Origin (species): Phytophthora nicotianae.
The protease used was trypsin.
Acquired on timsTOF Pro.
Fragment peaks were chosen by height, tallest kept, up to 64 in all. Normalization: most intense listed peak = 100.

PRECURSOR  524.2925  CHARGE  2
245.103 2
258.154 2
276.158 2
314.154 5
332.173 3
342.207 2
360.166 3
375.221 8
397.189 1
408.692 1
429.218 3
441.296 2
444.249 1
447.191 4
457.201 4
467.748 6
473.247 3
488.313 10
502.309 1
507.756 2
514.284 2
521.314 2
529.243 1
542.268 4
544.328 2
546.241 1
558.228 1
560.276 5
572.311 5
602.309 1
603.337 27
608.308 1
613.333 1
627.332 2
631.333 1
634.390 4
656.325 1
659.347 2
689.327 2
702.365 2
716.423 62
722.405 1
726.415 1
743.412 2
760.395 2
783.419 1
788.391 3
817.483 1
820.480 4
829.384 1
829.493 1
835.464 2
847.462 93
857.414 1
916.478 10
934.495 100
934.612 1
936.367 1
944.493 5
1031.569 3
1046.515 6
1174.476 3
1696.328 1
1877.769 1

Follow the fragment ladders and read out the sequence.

The precursor at m/z 524.2925, charge 2+, has a neutral mass of 1046.570 Da.

The y series is read from the C-terminus and starts from water plus a proton (19.018):
y2 276.158: +257.140 = possibly E + K, or R + T
y3 375.221: +99.063 = V
y4 488.313: +113.092 = L/I
y5 603.337: +115.024 = D
y6 716.423: +113.086 = L/I
y7 847.462: +131.039 = M
y8 934.495: +87.033 = S
Between the last y ion and the whole peptide (MH+): 113.08 = L/I

What the steps support is LSMLDLV<gap 257.140>; they leave the rest open. Mass does not tell L from I, so L stands for either.

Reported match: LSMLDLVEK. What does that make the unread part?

- EK: calculated 257.138, observed 257.140
Calculated mass 1046.568 Da; observed 1046.570 Da.

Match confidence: 0.99
Labelled peaks:
y2	276.158
y3	375.221
y4	488.313
y5	603.337
y6	716.423
y7	847.462
y8	934.495
y8²⁺	467.748
b5	560.276
y8-H2O	916.478
b3-H2O	314.154
b5-H2O	542.268
internal SMLD	447.191
internal MLDL	473.247